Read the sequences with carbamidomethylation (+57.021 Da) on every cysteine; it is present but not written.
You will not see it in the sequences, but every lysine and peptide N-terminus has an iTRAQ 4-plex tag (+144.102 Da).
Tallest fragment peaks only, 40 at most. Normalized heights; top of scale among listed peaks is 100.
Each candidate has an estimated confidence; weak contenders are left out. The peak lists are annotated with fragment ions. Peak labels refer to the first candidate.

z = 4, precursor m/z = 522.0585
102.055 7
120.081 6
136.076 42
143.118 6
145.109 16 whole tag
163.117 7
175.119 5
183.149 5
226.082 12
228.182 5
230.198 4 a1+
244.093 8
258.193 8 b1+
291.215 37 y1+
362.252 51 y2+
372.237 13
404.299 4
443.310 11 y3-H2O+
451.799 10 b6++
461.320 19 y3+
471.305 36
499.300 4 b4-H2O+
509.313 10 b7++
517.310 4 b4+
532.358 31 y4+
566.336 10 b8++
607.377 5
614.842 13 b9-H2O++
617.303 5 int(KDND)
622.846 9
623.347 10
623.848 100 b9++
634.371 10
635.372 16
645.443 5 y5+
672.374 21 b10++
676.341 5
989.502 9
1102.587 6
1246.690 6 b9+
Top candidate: IASTLKDNDPPIAVAK [90%]
Modified residues: only the fixed ones
Formula: C85[13C]9H161N22[15N]3O27
Calculated monoisotopic mass: 2084.2207 Da
Matched intensity: 62%
Stretches of unproven order: A2-T4, L5-K6

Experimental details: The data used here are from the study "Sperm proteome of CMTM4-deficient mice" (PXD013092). Origin (species): Mus musculus. Proteolysis: trypsin. Data acquired on Q Exactive.